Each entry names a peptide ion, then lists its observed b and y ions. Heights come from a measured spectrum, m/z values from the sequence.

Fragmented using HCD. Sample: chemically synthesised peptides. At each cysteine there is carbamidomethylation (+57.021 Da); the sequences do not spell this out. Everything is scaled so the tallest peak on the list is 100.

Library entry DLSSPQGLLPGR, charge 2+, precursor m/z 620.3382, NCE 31
175.119	8 <y1>
229.118	39 <b2>
232.140	4 <y2>
316.150	10 <b3>
329.193	67 <y3>
370.724	1 <y7++>
403.182	2 <b4>
419.251	93 <y8++>
442.277	34 <y4>
462.767	13 <y9++>
555.361	6 <y5>
612.383	41 <y6>
685.315	1 <b7>
740.441	14 <y7>
798.399	4 <b8>
837.494	100 <y8>
911.483	2 <b9>
924.526	20 <y9>
1011.558	35 <y10>

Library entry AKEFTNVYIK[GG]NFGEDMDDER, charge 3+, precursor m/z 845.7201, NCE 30
175.119	15 <y1>
200.139	18 <b2>
304.162	48 <y2>
329.182	14 <b3>
419.188	13 <y3>
476.250	10 <b4>
534.215	8 <y4>
577.298	5 <b5>
665.256	21 <y5>
691.341	6 <b6>
711.872	4 <b11++>
735.302	18 <y11++>
780.283	28 <y6>
785.407	4 <b12++>
790.409	29 <b7>
909.325	17 <y7>
953.473	18 <b8>
966.347	100 <y8>
1030.455	7 <y16++>
1066.557	23 <b9>
1113.415	42 <y9>
1227.458	43 <y10>
1308.695	5 <b10>
1469.596	13 <y11>
1582.680	3 <y12>
1745.744	4 <y13>

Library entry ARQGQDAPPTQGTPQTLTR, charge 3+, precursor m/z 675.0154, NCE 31
175.119	3 <y1>
228.146	3 <b2>
276.167	3 <y2>
328.659	5 <b6++>
358.208	16 <y6++>
364.178	10 <b7++>
389.251	2 <y3>
408.732	2 <y7++>
412.704	13 <b8++>
461.230	3 <b9++>
490.298	6 <y4>
511.754	2 <b10++>
541.284	4 <b5>
575.784	2 <b11++>
600.323	5 <y11++>
604.294	5 <b12++>
618.357	4 <y5>
648.849	72 <y12++>
654.818	4 <b13++>
656.311	50 <b6>
715.410	53 <y6>
727.348	100 <b7>
816.457	7 <y7>
824.401	6 <b8>
873.479	37 <y8>
1001.537	13 <y9>
1022.501	8 <b10>
1102.585	8 <y10>
1150.560	2 <b11>
1199.638	20 <y11>
1296.691	3 <y12>
1308.629	4 <b13>

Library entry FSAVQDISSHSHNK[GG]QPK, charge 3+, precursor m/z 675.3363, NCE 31
147.113	9 <y1>
235.108	29 <b2>
244.166	35 <y2>
306.145	21 <b3>
372.224	5 <y3>
405.213	8 <b4>
545.281	5 <y8++>
588.797	7 <y9++>
614.362	5 <y4>
632.313	29 <y10++>
648.299	5 <b6>
688.855	34 <y11++>
728.405	16 <y5>
746.369	67 <y12++>
810.398	100 <y13++>
859.932	63 <y14++>
865.464	5 <y6>
895.451	87 <y15++>
938.967	58 <y16++>
939.448	63 <b16++>
952.496	15 <y7>
1089.555	8 <y8>
1176.587	6 <y9>
1263.619	10 <y10>

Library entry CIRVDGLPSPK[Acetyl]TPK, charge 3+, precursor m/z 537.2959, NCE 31
147.113	6 <y1>
244.166	6 <y2>
306.689	21 <y5++>
322.663	1 <b5++>
345.213	6 <y3>
351.174	8 <b6++>
398.732	66 <y7++>
430.223	3 <b3>
456.242	5 <b8++>
515.319	4 <y4>
548.284	3 <b10++>
612.372	74 <y5>
644.318	15 <b5>
699.404	30 <y6>
701.340	99 <b6>
796.456	62 <y7>
814.424	100 <b7>
998.509	1 <b9>